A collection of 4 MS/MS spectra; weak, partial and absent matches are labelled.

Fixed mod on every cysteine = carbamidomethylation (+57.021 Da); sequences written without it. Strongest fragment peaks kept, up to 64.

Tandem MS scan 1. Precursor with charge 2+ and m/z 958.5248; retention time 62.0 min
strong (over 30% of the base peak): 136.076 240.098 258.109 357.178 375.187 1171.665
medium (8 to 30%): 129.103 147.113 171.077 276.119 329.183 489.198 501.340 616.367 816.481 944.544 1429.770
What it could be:
1. STSVIEQGGIQTVDQLIK	0.90
What each peak is: 147.113 y1+; 501.340 y4+; 616.367 y5+; 816.481 y7+; 944.544 y8+; 1171.665 y11+; 276.119 b3+; 375.187 b4+; 129.103 y1-H2O+; 171.077 b2-H2O+; 258.109 b3-H2O+; 357.178 b4-H2O+; 329.183 internal QTV

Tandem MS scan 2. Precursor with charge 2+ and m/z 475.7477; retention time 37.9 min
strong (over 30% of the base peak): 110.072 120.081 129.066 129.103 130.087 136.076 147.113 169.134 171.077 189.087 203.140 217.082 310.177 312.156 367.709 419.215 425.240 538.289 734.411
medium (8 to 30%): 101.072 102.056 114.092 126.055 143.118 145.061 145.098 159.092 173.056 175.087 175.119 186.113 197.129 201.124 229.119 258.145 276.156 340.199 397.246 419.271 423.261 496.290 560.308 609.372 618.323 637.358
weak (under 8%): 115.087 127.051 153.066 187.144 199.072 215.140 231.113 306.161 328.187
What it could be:
1. TDPVDIYK	0.99
What each peak is: 147.113 y1+; 310.177 y2+; 423.261 y3+; 538.289 y4+; 637.358 y5+; 734.411 y6+; 367.709 y6++; 217.082 b2+; 129.103 y1-H2O+; 130.087 y1-NH3+; 199.072 b2-H2O+; 189.087 a2+; 312.156 internal DPV; 328.187 internal VDI; 425.240 internal PVDI; 136.076 immonium Y

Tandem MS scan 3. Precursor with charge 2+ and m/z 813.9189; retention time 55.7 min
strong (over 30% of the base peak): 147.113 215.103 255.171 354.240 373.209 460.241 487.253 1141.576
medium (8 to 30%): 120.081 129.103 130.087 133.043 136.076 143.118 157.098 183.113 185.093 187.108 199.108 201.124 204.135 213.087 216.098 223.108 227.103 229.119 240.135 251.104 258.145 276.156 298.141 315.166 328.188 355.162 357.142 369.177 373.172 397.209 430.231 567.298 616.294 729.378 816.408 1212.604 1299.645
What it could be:
1. VDISAPDLSLEGPEGK	0.99
What each peak is: 147.113 y1+; 204.135 y2+; 430.231 y4+; 487.253 y5+; 616.294 y6+; 729.378 y7+; 816.408 y8+; 1141.576 y11+; 1212.604 y12+; 1299.645 y13+; 215.103 b2+; 328.188 b3+; 129.103 y1-H2O+; 130.087 y1-NH3+; 315.166 y3-H2O+; 397.209 b4-H2O+; 187.108 a2+

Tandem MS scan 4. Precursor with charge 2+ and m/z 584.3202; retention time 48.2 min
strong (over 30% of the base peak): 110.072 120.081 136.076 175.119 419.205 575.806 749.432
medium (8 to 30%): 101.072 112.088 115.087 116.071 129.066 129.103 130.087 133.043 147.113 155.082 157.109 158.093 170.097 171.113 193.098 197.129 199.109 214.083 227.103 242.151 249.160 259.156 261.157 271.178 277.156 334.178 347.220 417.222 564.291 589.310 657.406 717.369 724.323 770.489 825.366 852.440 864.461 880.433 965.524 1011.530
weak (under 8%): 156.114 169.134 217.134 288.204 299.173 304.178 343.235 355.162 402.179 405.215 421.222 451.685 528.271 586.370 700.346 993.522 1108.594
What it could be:
1. RFSLDFNLR	0.50
What each peak is: 175.119 y1+; 288.204 y2+; 864.461 y7+; 1011.530 y8+; 304.178 b2+; 880.433 b7+; 993.522 b8+; 157.109 y1-H2O+; 158.093 y1-NH3+; 271.178 y2-NH3+; 852.440 a7+; 965.524 a8+; 575.806 precursor-NH3++; 112.088 immonium R-NH3; 120.081 immonium F

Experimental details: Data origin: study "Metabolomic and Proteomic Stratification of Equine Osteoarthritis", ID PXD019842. Derived from Equus caballus. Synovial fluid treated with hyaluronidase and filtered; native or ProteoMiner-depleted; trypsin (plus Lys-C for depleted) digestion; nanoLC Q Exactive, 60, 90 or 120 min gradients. Proteolysis was carried out with trypsin. MS used: Q Exactive.